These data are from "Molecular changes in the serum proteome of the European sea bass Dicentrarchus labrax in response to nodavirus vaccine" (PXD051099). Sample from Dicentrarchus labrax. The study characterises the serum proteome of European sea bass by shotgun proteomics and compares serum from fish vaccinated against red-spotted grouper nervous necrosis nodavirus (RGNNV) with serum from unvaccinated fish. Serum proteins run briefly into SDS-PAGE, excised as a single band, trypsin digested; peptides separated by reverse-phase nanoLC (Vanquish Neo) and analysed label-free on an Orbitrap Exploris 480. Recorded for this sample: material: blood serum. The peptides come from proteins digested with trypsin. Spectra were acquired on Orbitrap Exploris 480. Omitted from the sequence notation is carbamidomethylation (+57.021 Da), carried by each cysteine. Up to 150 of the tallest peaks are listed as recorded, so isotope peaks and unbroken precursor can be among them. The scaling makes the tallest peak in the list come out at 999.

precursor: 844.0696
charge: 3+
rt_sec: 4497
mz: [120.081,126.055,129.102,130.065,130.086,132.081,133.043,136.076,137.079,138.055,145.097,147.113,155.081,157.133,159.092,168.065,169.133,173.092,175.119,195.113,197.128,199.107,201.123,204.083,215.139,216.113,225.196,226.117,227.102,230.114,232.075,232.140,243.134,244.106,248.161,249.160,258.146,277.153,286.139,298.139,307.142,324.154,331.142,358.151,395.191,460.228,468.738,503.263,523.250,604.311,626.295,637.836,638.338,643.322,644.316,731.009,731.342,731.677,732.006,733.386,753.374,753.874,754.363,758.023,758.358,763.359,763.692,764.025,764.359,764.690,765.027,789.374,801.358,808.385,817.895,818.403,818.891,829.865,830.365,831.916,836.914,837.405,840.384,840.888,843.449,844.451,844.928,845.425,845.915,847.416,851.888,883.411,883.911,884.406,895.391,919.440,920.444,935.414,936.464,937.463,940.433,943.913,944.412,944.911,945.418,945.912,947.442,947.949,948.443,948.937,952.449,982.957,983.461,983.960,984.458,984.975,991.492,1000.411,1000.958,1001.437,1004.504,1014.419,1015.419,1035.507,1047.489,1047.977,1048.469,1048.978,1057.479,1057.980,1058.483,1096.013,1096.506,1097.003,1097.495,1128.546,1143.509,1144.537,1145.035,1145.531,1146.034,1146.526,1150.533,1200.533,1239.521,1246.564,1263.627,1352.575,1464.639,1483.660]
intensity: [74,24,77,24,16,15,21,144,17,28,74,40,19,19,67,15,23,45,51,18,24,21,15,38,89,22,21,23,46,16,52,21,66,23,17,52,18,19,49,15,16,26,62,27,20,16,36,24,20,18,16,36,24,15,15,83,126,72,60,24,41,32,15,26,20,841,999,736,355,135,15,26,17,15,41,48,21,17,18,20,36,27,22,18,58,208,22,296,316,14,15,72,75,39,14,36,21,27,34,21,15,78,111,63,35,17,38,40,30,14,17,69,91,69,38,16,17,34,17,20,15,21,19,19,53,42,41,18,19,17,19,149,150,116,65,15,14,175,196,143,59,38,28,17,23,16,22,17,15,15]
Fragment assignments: y20+++ isotope at 763.692, y20+++ at 763.359, y20+++ 2nd isotope at 764.025, y20+++ 3rd isotope at 764.359, y20++ isotope at 1145.035, y20++ at 1144.537, y19++ isotope at 1096.506, y19++ at 1096.013, y20++ 2nd isotope at 1145.531, y19+++ isotope at 731.342, y19++ 2nd isotope at 1097.003, y17++ isotope at 983.461, a2 at 215.139, y19+++ at 731.009, y15++ isotope at 883.911, imm(F) at 120.081, y19+++ 2nd isotope at 731.677, y15++ at 883.411, y17++ 2nd isotope at 983.960, y17++ at 982.957, b2 at 243.134, y19++ 3rd isotope at 1097.495, internal AQM at 331.142, y19+++ 3rd isotope at 732.006, y20++ 3rd isotope at 1146.034, y18++ at 1047.489, y1 at 175.119, y14++ isotope at 818.403, y14++ at 817.895, y13++ at 753.374, y16++ isotope at 947.949, y15++ 2nd isotope at 884.406, y17++ 3rd isotope at 984.458, y16++ at 947.442, y7-NH3 at 919.440, y7++ at 468.738, y11++ at 637.836, y7 at 936.464, y13++ isotope at 753.874, y16++ 2nd isotope at 948.443, internal EPP at 324.154, y11++ isotope at 638.338, internal APG at 226.117, b11-NH3 at 1239.521, imm(C(cam)) at 133.043, y7-NH3 isotope at 920.444, y7 isotope at 937.463, internal PPEAQ at 523.250, internal PPEA at 395.191, y21-NH3++ at 1200.533, y7-NH3++ at 460.228, internal PEA at 298.139, b14-NH3 at 1464.639, y16++ 3rd isotope at 948.937
Candidate: LEPPEAQMECAPGALPEMFTRR
Match confidence: 0.99
Modified residues: only the fixed ones
Theoretical neutral mass: 2529.1814 Da
Error: +2.2 ppm
Matched intensity: 62%
Backbone bonds with an ion: 11 of 21
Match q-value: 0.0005
Protein match: Cystatin kininogen-type domain-containing protein (kng1, A0A8P4KQN8)
Protein's organism: Dicentrarchus labrax
Residues whose order the peaks leave open: L1-E2, C10-A11, P12-L15, P16-R21